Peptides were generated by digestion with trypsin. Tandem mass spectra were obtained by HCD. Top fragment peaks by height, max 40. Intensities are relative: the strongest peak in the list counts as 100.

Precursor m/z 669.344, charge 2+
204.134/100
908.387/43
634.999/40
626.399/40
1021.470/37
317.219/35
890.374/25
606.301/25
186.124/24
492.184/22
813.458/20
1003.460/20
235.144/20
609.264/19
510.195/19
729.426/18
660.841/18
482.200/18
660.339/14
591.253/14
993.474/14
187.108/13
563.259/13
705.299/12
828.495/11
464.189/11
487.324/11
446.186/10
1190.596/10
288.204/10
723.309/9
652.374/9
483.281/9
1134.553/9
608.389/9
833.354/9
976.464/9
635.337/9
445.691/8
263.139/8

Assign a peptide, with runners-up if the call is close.
EAGDHVNQGLIGK
Conf.: 99%
Also possible: none

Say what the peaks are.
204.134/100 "y2"
908.387/43 "b9"
634.999/40 "unassigned"
626.399/40 "unassigned"
1021.470/37 "b10"
317.219/35 "y3"
890.374/25 "b9-H2O"
606.301/25 "unassigned"
186.124/24 "y2-H2O"
492.184/22 "b5-H2O"
813.458/20 "unassigned"
1003.460/20 "b10-H2O"
235.144/20 "unassigned"
609.264/19 "b6"
510.195/19 "b5"
729.426/18 "y7"
660.841/18 "prec-H2O²⁺ 13C"
482.200/18 "a5"
660.339/14 "prec-H2O²⁺"
591.253/14 "b6-H2O"
993.474/14 "a10"
187.108/13 "y2-NH3"
563.259/13 "unassigned"
705.299/12 "b7-H2O"
828.495/11 "y8"
464.189/11 "unassigned"
487.324/11 "y5"
446.186/10 "b9-NH3²⁺"
1190.596/10 "unassigned"
288.204/10 "unassigned"
723.309/9 "b7"
652.374/9 "unassigned"
483.281/9 "y9²⁺"
1134.553/9 "b11"
608.389/9 "unassigned"
833.354/9 "b8-H2O"
976.464/9 "unassigned"
635.337/9 "unassigned"
445.691/8 "b9-H2O²⁺"
263.139/8 "unassigned"

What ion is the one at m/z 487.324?
The annotation at m/z 487.324 is y5, which stands for the last 5 residues (GLIGK), charge 1+.

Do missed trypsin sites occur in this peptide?
None.

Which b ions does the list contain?
b5, b6, b7, b9, b10 and b11.

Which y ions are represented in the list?
y2, y3, y5, y7, y8 and y9.